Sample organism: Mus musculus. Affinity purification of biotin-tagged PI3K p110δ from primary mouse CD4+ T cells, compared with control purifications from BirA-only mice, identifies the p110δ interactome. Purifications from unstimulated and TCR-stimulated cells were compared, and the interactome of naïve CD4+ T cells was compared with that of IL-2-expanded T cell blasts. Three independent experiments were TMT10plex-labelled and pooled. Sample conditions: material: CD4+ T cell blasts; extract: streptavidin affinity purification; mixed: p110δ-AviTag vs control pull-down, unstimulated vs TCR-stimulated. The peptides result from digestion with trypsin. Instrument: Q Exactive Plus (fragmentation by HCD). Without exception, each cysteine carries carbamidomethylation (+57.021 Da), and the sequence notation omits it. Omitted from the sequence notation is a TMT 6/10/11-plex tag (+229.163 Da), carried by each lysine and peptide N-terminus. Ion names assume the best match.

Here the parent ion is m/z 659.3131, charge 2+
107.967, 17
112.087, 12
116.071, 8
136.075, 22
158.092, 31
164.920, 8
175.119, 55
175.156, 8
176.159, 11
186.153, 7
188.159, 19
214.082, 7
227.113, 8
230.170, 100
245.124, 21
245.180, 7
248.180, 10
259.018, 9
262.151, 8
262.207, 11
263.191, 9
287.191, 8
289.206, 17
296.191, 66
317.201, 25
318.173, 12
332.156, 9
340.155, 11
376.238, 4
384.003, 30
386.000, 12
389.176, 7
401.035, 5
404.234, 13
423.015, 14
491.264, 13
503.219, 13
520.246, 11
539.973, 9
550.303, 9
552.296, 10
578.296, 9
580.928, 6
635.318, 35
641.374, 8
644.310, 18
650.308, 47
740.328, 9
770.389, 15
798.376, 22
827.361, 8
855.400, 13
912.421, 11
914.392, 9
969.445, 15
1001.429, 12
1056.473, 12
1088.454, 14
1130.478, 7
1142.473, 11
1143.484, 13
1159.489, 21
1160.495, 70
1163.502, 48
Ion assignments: R-17 immonium (112.087); Y immonium (136.075); y1-17 (158.092); y1 (175.119); intact tag (230.170); y2-17 (245.124); y2 (262.151); a1 (289.206); b1 (317.201); y3-17 (332.156); a2 (376.238); y4-17 (389.176); b2 (404.234); b3 (491.264); y6-17 (503.219); y6 (520.246); a4 (550.303); b4 (578.296); b5 (635.318); precursor-18^2 (650.308); y8 (740.328); a6 (770.389); b6 (798.376); y9 (827.361); b7 (855.400); b8 (912.421); y10 (914.392); b9 (969.445); y11 (1001.429); b10 (1056.473)
First choice: SSSSGYGGGSSR (0.99)
Modified residues: only the fixed ones; Elemental formula: C49[13C]4H85N16[15N]O22; Calculated monoisotopic mass: 1316.6160 Da; Precursor error: -3.3 ppm; Matched intensity: 53%; Protein's organism: Homo sapiens; Cleavage: one end was not made by the enzyme; Residues whose order the peaks leave open: none